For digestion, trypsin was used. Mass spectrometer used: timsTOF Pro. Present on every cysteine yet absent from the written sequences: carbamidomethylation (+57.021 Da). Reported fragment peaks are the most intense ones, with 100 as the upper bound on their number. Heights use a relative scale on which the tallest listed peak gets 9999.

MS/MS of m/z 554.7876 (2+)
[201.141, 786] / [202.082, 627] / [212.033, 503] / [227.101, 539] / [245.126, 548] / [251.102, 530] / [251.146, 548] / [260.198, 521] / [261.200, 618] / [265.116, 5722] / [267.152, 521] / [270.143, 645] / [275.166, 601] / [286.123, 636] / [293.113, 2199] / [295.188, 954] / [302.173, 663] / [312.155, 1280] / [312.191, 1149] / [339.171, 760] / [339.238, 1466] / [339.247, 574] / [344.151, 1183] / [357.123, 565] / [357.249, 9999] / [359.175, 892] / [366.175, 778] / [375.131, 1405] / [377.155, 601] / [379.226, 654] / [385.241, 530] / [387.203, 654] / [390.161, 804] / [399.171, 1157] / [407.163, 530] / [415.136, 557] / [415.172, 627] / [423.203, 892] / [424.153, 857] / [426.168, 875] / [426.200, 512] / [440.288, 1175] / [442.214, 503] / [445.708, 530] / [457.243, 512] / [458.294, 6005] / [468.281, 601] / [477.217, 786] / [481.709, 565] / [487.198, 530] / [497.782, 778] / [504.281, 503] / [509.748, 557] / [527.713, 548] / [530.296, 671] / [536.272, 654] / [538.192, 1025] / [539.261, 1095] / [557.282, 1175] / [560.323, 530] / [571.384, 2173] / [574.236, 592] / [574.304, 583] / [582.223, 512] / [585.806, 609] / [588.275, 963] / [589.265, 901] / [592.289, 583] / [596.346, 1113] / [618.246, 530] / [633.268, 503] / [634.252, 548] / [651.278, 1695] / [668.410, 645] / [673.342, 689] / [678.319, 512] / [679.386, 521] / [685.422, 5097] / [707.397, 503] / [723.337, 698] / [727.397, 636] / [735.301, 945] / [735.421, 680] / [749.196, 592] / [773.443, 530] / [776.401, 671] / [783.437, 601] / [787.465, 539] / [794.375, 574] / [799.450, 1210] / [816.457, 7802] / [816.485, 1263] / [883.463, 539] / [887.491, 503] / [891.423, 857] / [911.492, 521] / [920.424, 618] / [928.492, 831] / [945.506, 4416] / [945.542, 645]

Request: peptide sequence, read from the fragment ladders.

A precursor at m/z 554.7876 with charge 2+ means a neutral mass of 1107.561 Da.

From the C-terminus, the y series, with water plus one proton (19.018) as its origin:
y2 260.198: +241.180 = a gap that could be K + L/I
y3 357.249: +97.051 = P
y4 458.294: +101.045 = T
y5 571.384: +113.090 = L/I
y6 685.422: +114.038 = N
y7 816.457: +131.035 = M
y8 945.506: +129.049 = E
Remainder from the last y ion to MH+: 163.06 = Y

b series, N-terminal end first, starting from the mass of a proton (1.007):
b2 293.113: +292.106 = a gap that could be E + Y
b3 424.153: +131.040 = M
b4 538.192: +114.039 = N
b5 651.278: +113.086 = L/I

These steps get as far as YEMNLTP<241.180>, leaving the gaps open. Leu and Ile weigh the same, so both are written L.

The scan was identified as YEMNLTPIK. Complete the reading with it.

IK weighs 241.179, for the gap of 241.180.
Its calculated mass is 1107.563 Da, and the precursor gives 1107.561.

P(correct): 99%
Interpreted peaks:
y2	260.198
a2	265.116
b2	293.113
internal LTP	312.191
y3-H2O	339.238
internal EMN-H2O	357.123
y3	357.249
internal MNL	359.175
internal EMN	375.131
b3	424.153
y4-H2O	440.288
y4	458.294
b4	538.192
y5	571.384
b5-H2O	633.268
b5-NH3	634.252
b5	651.278
y6	685.422
b6-NH3	735.301
y7	816.457
y8	945.506